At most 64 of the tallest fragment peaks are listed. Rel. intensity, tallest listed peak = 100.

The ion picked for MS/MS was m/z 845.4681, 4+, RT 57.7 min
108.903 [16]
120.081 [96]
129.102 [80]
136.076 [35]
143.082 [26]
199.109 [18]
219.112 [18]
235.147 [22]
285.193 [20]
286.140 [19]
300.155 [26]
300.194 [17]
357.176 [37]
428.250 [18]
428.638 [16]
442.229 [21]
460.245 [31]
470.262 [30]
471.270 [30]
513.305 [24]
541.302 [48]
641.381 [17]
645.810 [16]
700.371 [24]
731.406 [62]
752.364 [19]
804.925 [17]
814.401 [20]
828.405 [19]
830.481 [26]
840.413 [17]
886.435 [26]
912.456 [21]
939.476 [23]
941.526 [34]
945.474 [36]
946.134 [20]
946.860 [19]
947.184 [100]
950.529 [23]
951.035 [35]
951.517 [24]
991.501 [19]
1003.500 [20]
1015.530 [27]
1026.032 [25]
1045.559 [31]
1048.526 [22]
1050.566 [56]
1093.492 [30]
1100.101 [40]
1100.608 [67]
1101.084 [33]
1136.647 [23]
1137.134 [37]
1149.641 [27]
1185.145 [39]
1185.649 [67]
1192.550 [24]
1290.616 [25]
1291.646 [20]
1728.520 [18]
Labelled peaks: 950.529: y18^2, 1050.566: y20^2, 1100.101: y21^2, 1149.641: y22^2, 1185.145: y23^2, 946.860: y28^3, 143.082: b2, 442.229: b5, 541.302: b6, 428.250: y8-NH3^2, 941.526: y18-H2O^2, 513.305: a6, 951.035: y18^2 iso1, 1100.608: y21^2 iso1, 1185.649: y23^2 iso1
Interpretation: AAGLEVPTSAIAVVAEGSADELKDLVEKLNGLKA (weak)

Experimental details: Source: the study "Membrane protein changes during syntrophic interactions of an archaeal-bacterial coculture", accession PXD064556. Species listed for the study: Nitratidesulfovibrio vulgaris str. Hildenborough and Methanococcus maripaludis S2. Proteolysis was carried out with trypsin. Note that the data were acquired on Orbitrap Exploris 480 with HCD fragmentation.